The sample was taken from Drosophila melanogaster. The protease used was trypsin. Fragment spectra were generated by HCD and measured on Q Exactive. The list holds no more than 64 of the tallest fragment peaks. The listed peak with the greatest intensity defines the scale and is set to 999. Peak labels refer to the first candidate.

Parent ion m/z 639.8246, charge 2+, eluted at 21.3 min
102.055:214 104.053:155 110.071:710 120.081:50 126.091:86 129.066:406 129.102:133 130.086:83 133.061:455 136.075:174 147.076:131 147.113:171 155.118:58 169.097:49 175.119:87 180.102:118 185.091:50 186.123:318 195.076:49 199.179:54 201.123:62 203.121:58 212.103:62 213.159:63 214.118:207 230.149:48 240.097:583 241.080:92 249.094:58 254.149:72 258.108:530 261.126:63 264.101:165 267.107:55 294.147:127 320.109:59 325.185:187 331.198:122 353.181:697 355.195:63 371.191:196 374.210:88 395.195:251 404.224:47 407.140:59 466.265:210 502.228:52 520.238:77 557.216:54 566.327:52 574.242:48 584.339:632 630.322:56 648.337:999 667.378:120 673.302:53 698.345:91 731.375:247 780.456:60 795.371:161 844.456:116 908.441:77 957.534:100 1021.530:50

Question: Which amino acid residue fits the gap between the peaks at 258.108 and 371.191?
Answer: Difference 113.083, in line with leucine or isoleucine (L/I) (residue mass 113.084).

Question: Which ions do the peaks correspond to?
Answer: 648.34: y6, 353.18: b3-18, 584.34: y6-64, 240.10: b2-18, 258.11: b2, 395.20: y3, 731.38: y7-64, 102.06: a1, 466.27: b4-18, 371.19: b3, 147.11: y1, 795.37: y7, 104.05: imm. M, 129.10: y1-18, 294.15: y2, 331.20: y3-64, 844.46: y8-64, 957.53: y9-64, 241.08: b2-17, 374.21: int LLM[Oxidation], 130.09: y1-17, 254.15: int PGV, 261.13: int LM[Oxidation], 355.20: int PGVT, 201.12: int VT, 630.32: y6-18, 502.23: int PGVTM[Oxidation], 1021.53: y9, 230.15: y2-64

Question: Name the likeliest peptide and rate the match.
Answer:
* EQLLM[Oxidation]PGVTM[Oxidation]K (high, 99%)

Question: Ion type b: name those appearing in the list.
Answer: b2 and b3.

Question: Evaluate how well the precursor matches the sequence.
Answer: That is an error of -1.0 ppm, since the calculated m/z is 639.8252.

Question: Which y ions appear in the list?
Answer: y1, y2, y3, y6, y7 and y9.

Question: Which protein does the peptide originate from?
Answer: Larval serum protein 1 beta chain (Lsp1beta, P11996), residues 509 to 519.